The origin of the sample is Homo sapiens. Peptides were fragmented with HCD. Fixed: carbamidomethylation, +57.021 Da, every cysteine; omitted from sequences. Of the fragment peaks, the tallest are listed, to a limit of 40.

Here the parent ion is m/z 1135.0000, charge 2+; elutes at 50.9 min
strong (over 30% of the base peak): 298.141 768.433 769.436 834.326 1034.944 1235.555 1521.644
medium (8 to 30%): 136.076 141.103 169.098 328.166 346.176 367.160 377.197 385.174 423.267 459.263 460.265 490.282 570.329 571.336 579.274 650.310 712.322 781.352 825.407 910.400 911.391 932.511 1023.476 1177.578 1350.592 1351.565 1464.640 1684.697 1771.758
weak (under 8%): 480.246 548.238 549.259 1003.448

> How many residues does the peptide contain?
20 residues.

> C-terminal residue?
R, that is, arginine.

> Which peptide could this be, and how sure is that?
SLPAESYGNDPDIEMAWAM(+15.99)R
Match probability: 0.95

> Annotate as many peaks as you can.
imm. Y	136.076
int(PA-CO)	141.103
int(PA)	169.098
int(PAE)	298.141
int(PAES)	385.174
b5-H2O	480.246
int(PAESY)	548.238
y4	579.274
y5	650.310
y6	781.352
y7	910.400
y8	1023.476
y18²⁺	1034.944
y10	1235.555
y11	1350.592
y12	1464.640
y13	1521.644
y14	1684.697
y15	1771.758